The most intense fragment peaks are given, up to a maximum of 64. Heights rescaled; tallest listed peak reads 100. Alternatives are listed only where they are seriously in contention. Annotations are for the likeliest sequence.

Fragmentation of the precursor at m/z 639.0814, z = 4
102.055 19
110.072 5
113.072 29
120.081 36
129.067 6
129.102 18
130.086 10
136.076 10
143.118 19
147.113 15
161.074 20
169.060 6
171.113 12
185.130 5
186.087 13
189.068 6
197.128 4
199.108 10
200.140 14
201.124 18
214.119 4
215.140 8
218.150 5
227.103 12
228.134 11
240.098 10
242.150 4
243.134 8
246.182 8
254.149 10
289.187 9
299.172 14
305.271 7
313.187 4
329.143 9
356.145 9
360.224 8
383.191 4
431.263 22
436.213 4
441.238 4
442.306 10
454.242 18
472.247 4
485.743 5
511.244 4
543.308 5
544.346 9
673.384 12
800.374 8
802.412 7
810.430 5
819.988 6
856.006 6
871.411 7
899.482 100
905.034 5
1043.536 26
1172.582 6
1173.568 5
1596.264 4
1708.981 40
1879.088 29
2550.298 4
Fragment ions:
- 102.06: Imm-E
- 129.10: y1-H2O
- 130.09: y1-NH3
- 147.11: y1
- 200.14: y2-H2O
- 201.12: y2-NH3
- 214.12: internal AAA
- 218.15: y2
- 254.15: b3-H2O
- 289.19: y3
- 299.17: internal LAN
- 329.14: internal EAAG
- 356.15: internal PEE
- 360.22: y4
- 383.19: b4-H2O
- 431.26: y5
- 441.24: y9-H2O 2+
- 472.25: b5
- 544.35: y6
- 673.38: y7
- 800.37: b9
- 871.41: b10
- 899.48: y9
- 1043.54: y11
- 1172.58: y12
Ranking:
1. ASLEAAGAEAVLANLEGSPEEIAAAAK	99%
Mods: none; Elemental formula: C109H181N29O41; Source protein: Uncharacterized sugar epimerase YhfK (yhfK, O07609); Species: Bacillus subtilis; Stretches of unproven order: A1-A5, A6-E9, V11-L15, G17-S18, P19-E20

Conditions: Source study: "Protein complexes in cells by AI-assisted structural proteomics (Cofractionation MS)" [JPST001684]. The material is from Bacillus subtilis subsp. subtilis str. 168. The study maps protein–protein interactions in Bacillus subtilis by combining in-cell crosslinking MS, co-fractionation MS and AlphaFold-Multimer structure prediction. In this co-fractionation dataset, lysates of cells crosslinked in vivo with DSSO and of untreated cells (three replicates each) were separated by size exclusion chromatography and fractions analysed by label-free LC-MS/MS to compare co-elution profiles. Sample details: strain: 168. Protease: trypsin. The instrument in this experiment was Q Exactive.